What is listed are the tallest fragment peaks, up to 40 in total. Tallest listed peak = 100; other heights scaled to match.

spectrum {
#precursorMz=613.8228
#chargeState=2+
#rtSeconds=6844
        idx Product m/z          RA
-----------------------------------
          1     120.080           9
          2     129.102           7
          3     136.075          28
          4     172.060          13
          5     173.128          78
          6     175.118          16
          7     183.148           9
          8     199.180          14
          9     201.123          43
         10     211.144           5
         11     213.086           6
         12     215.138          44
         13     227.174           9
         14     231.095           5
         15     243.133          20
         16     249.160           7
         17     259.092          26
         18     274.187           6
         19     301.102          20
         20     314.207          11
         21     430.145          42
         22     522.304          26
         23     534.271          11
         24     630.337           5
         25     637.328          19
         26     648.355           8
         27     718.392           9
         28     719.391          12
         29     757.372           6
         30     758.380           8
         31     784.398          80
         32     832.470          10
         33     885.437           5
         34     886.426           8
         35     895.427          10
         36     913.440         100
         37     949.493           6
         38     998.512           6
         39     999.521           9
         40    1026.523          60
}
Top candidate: SLIEFDTFVR 0.99
Modified residues: none
Elemental formula: C57H87N13O17
Theoretical neutral mass: 1225.6343 Da
Mass error: -2.6 ppm
Share of listed intensity explained: 67%
Cleavages seen: 7 of 9
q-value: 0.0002
Neutral mass: 1225.631 Da
Residues whose order the peaks leave open: S1-L2, T7-F8
Labelled peaks:
913.440  y7
784.398  y6
173.128  a2
1026.523  y8
215.138  int. IE-28
201.123  b2
522.304  y4
243.133  int. IE
637.328  y5
175.118  y1
199.180  int. LI-28
314.207  b3
895.427  y7-18
227.174  int. LI
120.080  imm F
274.187  y2

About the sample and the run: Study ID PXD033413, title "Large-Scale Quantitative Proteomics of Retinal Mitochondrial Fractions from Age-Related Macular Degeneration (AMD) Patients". Origin (species): Homo sapiens. Conditions of this sample: material: retinal pigment epithelium, organelle-enriched fraction; clinical group: no AMD (Minnesota Grading System stage 1). The peptides come from proteins digested with trypsin. Mass spectrometer used: Orbitrap Fusion Lumos.